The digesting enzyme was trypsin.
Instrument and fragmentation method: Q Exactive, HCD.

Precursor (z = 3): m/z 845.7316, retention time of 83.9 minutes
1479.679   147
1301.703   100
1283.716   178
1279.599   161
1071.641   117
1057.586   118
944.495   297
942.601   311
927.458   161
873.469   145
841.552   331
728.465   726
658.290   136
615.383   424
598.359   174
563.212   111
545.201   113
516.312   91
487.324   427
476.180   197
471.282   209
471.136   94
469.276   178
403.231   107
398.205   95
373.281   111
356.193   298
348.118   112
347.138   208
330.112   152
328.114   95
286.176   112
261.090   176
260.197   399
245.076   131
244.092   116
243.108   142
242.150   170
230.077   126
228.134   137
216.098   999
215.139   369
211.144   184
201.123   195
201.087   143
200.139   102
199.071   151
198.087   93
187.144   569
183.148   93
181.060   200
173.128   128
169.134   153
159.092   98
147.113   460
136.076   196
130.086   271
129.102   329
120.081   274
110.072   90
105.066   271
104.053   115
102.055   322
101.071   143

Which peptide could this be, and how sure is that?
{"SQMESIADNEEDDETLLQNILK": "99%"}

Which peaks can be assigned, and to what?
b2 216.10
y6 728.47
y3^2 187.14
y1 147.11
y4 487.32
y5 615.38
y2 260.20
internal TL 215.14
y7 841.55
y1-H2O 129.10
imm(E) 102.06
y8 942.60
internal LQN 356.19
y1-NH3 130.09
b3 347.14
b4 476.18
internal SI 201.12
internal LLQN 469.28
internal ME 261.09
y5-NH3 598.36
internal LQ 242.15
b3-NH3 330.11
b2-NH3 199.07
imm(Q) 101.07
internal QN 243.11
internal NI 228.13
b6-H2O 658.29
internal ED 245.08
internal SI-CO 173.13
internal DN 230.08
y9 1071.64
internal NE 244.09
imm(M) 104.05
b5-H2O 545.20
y3 373.28
b5 563.21
internal NI-CO 200.14
y11 1301.70
b2-H2O 198.09

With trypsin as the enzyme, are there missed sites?
None present.